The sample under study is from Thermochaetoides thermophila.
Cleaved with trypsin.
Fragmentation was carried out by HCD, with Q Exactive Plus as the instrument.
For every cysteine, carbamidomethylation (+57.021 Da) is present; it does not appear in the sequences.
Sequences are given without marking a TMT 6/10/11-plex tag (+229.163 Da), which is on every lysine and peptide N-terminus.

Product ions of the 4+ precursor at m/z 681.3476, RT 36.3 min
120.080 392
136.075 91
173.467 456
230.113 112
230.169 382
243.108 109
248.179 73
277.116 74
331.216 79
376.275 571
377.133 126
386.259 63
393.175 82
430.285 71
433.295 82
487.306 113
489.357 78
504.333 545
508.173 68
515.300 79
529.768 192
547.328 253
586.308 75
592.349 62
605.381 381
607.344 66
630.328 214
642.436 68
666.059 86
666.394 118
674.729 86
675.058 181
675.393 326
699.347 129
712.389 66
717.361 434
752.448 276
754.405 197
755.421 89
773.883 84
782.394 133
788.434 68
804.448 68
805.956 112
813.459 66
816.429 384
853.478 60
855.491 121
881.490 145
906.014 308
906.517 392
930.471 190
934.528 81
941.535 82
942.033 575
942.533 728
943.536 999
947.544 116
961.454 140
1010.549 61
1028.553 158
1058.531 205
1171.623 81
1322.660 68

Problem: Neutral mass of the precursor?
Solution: Subtract 1.00728 from the m/z and multiply the result by 4: 2721.361 Da.

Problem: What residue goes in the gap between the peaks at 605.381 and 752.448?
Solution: Subtraction gives 147.067, which matches the residue mass of phenylalanine (F) (147.068).

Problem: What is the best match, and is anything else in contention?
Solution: GVEDSVNQLTQYMFEFTQK
Confidence: confident

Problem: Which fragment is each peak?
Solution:
- 120.080: Imm-F
- 136.075: Imm-Y
- 230.169: cleaved tag
- 376.275: y1
- 386.259: b2
- 393.175: int(TQY)
- 487.306: a3
- 504.333: y2
- 515.300: b3
- 605.381: y3
- 630.328: b4
- 699.347: b5-18
- 717.361: b5
- 752.448: y4
- 788.434: a6
- 816.429: b6
- 881.490: y5
- 930.471: b7
- 1010.549: y6-18
- 1028.553: y6
- 1058.531: b8
- 1171.623: b9
- 1322.660: y8

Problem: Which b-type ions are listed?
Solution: b2, b3, b4, b5, b6, b7, b8 and b9.

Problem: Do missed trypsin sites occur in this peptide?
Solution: No.